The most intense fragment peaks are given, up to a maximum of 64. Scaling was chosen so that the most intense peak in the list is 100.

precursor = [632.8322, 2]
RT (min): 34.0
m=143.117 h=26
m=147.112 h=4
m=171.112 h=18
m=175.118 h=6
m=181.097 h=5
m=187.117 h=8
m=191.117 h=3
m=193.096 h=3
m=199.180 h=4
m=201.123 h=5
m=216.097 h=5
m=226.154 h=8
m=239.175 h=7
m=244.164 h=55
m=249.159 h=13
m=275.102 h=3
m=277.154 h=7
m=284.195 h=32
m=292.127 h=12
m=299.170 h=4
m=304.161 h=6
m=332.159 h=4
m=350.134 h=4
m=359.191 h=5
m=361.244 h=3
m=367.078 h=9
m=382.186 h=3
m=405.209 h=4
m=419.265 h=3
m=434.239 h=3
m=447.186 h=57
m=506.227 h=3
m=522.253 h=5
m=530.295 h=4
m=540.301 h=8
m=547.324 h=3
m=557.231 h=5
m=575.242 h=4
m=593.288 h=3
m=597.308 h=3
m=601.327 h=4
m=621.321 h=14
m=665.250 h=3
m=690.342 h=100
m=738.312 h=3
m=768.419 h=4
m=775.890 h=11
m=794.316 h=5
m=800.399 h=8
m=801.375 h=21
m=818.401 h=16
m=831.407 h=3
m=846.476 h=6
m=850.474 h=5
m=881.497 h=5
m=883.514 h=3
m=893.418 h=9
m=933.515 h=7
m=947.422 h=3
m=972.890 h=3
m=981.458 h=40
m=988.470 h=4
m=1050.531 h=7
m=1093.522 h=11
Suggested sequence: GLLYQPAYDPK (0.99)
Error: -0.1 ppm | Backbone bonds with an ion: 9 of 10 | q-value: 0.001 | Neutral mass: 1263.650 Da | Order not shown by the fragments: G1-L2
Fragment ions:
ion	m/z
y1 +K	147.112
y2 +P	244.164
y3 +D	359.191
y4 +Y	522.253
y5 +A	593.288
y6 +P	690.342
y7 +Q	818.401
y8 +Y	981.458
b2 +GL	171.112
b3 +L	284.195
y2-H2O	226.154
y7-NH3	801.375
a2	143.117
internal-LY-CO	249.159
internal-LY	277.154
internal-YQ	292.127
internal-PAY	332.159
internal-AYD	350.134
internal-LYQ	405.209
internal-PAYD	447.186

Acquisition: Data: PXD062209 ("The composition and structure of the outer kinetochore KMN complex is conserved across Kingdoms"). Biological source: Arabidopsis thaliana. Digest: trypsin. Mass spectrometer: Q Exactive.